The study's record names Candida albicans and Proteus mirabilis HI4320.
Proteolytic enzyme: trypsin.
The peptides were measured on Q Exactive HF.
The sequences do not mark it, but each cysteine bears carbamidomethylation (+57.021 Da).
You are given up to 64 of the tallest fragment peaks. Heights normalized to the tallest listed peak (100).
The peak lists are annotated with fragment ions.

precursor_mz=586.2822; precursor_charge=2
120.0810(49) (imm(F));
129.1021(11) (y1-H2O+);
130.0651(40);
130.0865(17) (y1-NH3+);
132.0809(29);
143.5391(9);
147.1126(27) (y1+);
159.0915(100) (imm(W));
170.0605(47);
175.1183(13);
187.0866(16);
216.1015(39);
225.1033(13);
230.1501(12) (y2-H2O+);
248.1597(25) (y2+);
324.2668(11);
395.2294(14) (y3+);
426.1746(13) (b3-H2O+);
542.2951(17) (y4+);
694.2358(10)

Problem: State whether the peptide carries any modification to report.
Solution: No modification to report.

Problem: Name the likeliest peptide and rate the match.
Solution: WEQWFFTK - 99%

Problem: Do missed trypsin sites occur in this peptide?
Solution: None present.

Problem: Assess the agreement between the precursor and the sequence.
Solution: Taking 586.2822 as the calculated m/z, the error equals 0.0 ppm.

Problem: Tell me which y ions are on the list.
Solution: y1, y2, y3 and y4.